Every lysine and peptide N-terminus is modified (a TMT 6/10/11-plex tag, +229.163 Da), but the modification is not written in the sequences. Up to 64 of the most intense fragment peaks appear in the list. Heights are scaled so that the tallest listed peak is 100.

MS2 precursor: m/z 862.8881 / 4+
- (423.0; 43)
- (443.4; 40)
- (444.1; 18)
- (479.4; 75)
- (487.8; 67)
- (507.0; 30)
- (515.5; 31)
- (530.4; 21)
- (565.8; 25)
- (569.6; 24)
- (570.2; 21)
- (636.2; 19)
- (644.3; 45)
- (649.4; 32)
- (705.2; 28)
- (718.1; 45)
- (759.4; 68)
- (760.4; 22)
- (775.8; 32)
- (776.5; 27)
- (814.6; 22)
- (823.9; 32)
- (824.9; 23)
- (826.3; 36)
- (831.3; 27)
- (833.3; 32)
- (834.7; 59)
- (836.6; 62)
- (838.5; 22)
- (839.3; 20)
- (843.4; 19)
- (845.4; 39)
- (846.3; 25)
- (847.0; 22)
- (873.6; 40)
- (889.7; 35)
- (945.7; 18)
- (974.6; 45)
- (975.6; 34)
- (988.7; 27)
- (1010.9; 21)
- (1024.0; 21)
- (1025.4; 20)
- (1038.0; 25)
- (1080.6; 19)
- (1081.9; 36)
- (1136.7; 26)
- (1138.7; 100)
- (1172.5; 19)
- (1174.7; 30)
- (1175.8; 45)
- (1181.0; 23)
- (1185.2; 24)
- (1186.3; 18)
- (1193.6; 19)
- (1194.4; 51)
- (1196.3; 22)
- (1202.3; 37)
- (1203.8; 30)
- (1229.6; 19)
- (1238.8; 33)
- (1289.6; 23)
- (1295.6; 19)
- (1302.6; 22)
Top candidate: AAASGGDNTAENS(ph)SELDDNNDFVPVLSHHR, 0.55; else AAASGGDNTAENSS(ph)ELDDNNDFVPVLSHHR, 0.40
From protein: La-related protein 1 (larp, Q9VAW5) | Residues: 99-128 | Species: Drosophila melanogaster | Precursor neutral mass: 3447.523 Da
Ions assigned (top candidate): y(5) at 649.4 | y(7) at 845.4 | y(12)^2 at 718.1 | y(15)^2 at 889.7 | y(20)^2 at 1202.3 | b(3) at 443.4 | b(4) at 530.4 | b(6) at 644.3 | b(8) at 873.6 | b(9) at 974.6 | b(11) at 1174.7 | b(15)^2 at 836.6 | y(17)-H2O^2 at 988.7 | b(7) or y(19)^3 at 759.4 | precursor-H3PO4^4 at 838.5 | y(7)+i at 846.3 | b(9)+i at 975.6

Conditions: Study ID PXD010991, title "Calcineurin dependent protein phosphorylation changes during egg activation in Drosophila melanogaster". The sample material stems from Drosophila melanogaster. Enzyme used for proteolysis: trypsin. The spectra were recorded on Orbitrap Fusion. Fragments were measured at unit resolution, so match them within 0.5 m/z.